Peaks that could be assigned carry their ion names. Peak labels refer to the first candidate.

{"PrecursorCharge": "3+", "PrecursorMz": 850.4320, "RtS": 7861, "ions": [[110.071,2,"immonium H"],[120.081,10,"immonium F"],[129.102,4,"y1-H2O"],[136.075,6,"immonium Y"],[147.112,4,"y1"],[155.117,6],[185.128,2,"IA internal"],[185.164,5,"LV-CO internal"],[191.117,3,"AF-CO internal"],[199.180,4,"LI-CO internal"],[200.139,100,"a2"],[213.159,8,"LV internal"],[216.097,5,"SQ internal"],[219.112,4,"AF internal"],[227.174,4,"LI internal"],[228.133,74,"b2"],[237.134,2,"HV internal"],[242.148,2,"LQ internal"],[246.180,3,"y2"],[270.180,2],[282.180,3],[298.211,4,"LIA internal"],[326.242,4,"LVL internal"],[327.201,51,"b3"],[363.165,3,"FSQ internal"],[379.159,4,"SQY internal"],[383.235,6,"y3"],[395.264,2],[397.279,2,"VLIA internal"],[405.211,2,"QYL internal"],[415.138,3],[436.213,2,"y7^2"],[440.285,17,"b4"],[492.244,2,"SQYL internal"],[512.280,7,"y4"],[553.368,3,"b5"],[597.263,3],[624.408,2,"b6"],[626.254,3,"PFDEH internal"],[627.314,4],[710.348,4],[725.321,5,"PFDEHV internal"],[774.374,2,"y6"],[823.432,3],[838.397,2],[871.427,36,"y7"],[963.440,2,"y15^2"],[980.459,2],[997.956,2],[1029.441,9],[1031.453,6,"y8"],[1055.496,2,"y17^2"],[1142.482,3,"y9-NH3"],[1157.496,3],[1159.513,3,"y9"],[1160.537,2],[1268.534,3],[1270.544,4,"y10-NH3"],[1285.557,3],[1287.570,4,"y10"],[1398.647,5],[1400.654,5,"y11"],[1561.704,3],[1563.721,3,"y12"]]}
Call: [+57.0215]-GLVLIAFSQYLQQC[+57.0215]PFDEHVK (confidence 75%)

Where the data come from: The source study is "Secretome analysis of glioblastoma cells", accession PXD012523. The sample was taken from Homo sapiens. Recorded for this sample: strain: LN308 glioblastoma cell line; material: conditioned medium (secretome); medium: serum-free DMEM; extract: ethanol-precipitated proteins, tryptic digest. The proteins underwent trypsin digestion. Data were collected with HCD fragmentation on Q Exactive.